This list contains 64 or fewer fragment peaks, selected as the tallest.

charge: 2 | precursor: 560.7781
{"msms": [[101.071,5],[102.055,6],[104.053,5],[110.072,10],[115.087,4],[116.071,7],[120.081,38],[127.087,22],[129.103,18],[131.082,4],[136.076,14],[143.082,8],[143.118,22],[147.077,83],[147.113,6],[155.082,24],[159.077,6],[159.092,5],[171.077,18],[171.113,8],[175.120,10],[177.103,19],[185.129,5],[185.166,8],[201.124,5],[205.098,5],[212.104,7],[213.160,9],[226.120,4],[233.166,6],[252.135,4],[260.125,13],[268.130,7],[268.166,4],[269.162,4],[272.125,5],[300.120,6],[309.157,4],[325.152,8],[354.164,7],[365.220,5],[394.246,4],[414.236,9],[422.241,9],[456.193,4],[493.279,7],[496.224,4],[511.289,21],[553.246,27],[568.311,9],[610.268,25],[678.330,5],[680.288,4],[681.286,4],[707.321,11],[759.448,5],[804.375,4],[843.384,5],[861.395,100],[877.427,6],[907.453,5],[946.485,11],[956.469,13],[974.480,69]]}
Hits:
#1 GPP[+15.9949]GPMGPPGLAG (80%)
#2 GPPGPM[+15.9949]GPPGLAG (5%)
#3 GP[+15.9949]PGPMGPPGLAG (5%)
#4 GPPGP[+15.9949]MGPPGLAG (5%)
Neutral mass: 1119.542 Da
Assignments (best match): imm(M) = 104.053 | a2 = 127.087 | int P[+15.9949]G-CO = 143.082 | int GL-CO = 143.118 | y2 = 147.077 | b2 = 155.082 | int P[+15.9949]G = 171.077 | int GL = 171.113 | int LA = 185.129 | int GPP = 252.135 | b3 = 268.130 | int PGL = 268.166 | int GPPG = 309.157 | b4 = 325.152 | int PPGL = 365.220 | y5 = 414.236 | int P[+15.9949]GPMG = 456.193 | int PP[+15.9949]GPM = 496.224 | y6 = 511.289 | b6 = 553.246 | y7 = 568.311 | b7 = 610.268 | b8 = 707.321 | b9 = 804.375 | b10-H2O = 843.384 | b10 = 861.395 | a11 = 946.485 | b11-H2O = 956.469 | b11 = 974.480

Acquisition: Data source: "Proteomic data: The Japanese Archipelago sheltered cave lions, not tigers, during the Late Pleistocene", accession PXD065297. The digesting enzyme was trypsin. These are HCD spectra acquired on Orbitrap Exploris 480.